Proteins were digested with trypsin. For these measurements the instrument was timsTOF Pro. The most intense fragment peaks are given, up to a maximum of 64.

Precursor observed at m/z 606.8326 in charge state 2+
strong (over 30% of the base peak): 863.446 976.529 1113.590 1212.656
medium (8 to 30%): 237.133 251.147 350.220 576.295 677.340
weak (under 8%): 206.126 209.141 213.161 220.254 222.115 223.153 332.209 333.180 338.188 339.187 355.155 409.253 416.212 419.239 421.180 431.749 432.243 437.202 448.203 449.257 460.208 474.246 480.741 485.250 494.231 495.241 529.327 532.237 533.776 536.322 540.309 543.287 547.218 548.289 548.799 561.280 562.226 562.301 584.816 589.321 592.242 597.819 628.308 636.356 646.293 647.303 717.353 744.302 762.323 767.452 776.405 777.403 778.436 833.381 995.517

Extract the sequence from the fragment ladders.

The neutral mass calculated from the precursor m/z 606.8326 and charge 2+ is 1211.651 Da.

Starting from water plus a proton (19.018), the y series reads from the C-terminus:
y? 333.180: +314.162 = maybe K + W; order not shown
y? 448.203: +115.023 = D
y? 576.295: +128.092 = K
y? 677.340: +101.045 = T
y? 776.405: +99.065 = V
y? 863.446: +87.041 = S
y? 976.529: +113.083 = L/I
y? 1113.590: +137.061 = H
MH+ exceeds the last y ion by 99.07, corresponding to V

b series from the N-terminal end, starting value H+ (1.007):
b2 237.133: +236.126 = maybe H + V; order not shown
b3 350.220: +113.087 = L/I
b5 536.322: +186.102 = maybe S + V; order not shown
b? 995.517: +459.195 = residues not identified by this step
From the end of the b ladder to the whole peptide (MH+, less water): 199.13 = maybe A + K; order not shown

Across the two ladders, b 995.517 to the complement of y 333.180: 115.03 = D

What the steps support is VHLSVTKDD<199.13>; they leave the rest open. Any L could be I.

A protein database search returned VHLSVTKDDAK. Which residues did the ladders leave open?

199.13: AK, 199.132 by calculation
Its calculated mass is 1211.651 Da, and the precursor gives 1211.651.

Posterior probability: 0.99
Peak annotations:
ion	m/z
a2	209.141
b2	237.133
b3-H2O	332.209
y3	333.180
b3	350.220
b4-H2O	419.239
b8-H2O²⁺	431.749
b8-NH3²⁺	432.243
y4	448.203
b10²⁺	533.776
b5	536.322
y10-H2O²⁺	548.289
y5	576.295
precursor-H2O²⁺	597.819
y6	677.340
y7	776.405
y8	863.446
y9	976.529
b9	995.517
y10	1113.590
precursor	1212.656